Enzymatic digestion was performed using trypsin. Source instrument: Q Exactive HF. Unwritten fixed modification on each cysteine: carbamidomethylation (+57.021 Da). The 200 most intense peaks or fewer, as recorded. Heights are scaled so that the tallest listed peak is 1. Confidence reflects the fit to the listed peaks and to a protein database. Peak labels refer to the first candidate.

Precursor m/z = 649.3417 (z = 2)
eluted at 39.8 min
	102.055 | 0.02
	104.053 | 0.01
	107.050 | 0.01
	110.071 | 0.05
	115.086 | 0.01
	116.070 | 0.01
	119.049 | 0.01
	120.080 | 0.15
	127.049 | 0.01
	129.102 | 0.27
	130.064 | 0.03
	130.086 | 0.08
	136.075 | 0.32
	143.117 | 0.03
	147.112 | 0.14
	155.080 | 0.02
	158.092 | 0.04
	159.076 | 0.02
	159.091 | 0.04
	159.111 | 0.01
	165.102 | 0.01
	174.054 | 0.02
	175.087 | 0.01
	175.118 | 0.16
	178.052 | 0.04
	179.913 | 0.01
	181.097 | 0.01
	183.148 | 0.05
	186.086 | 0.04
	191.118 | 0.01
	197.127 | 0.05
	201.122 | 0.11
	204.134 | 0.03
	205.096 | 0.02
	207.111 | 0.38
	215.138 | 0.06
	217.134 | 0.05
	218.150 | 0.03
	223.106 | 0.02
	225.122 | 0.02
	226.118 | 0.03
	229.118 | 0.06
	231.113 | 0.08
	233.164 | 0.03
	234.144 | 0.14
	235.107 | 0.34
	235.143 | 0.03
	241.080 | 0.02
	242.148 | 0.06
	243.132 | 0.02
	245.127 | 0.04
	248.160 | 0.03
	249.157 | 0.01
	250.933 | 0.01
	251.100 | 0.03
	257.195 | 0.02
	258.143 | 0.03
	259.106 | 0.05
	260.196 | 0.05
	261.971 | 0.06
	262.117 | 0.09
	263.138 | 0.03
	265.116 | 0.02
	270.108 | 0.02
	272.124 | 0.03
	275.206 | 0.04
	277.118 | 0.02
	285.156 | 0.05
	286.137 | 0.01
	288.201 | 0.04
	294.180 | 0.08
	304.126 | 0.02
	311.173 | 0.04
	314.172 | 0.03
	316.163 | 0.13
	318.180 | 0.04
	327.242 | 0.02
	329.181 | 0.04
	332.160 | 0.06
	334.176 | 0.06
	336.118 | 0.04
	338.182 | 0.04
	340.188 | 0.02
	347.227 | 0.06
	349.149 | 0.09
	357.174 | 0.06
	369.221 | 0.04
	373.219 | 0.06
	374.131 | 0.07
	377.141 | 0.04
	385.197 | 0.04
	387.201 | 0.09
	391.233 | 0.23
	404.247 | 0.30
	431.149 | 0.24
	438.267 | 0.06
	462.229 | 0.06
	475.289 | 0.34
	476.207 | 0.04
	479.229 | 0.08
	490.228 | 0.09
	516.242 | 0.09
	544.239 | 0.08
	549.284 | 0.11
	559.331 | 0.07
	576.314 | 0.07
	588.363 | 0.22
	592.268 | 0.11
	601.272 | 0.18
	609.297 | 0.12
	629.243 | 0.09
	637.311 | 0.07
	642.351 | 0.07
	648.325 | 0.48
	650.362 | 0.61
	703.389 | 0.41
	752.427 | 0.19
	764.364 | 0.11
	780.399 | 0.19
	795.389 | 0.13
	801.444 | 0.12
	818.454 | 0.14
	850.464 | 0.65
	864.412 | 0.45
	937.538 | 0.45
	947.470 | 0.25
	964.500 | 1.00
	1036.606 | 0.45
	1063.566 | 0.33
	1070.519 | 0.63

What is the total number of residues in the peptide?
Residues: 12.

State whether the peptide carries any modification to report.
Negative.

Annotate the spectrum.
147.112 y1, 234.144 y2, 347.227 y3, 404.247 y4, 475.289 y5, 588.363 y6, 703.389 y7, 850.464 y8, 964.500 y9, 1063.566 y10, 235.107 b2, 334.176 b3, 129.102 y1-H2O, 130.086 y1-NH3, 947.470 y9-NH3, 316.163 b3-H2O, 207.111 a2, 201.122 int(LS), 229.118 int(DI), 235.143 int(YV-CO), 242.148 int(IAG), 258.143 int(GLS), 262.117 int(NF), 263.138 int(YV), 329.181 int(AGLS), 357.174 int(DIAG), 377.141 int(NFD), 490.228 int(NFDI), 120.080 immonium F, 136.075 immonium Y

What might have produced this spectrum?
1. AYVNFDIAGLSK (confidence 99%)

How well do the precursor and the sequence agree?
Theoretical m/z = 649.3430, thus error = -2.0 ppm.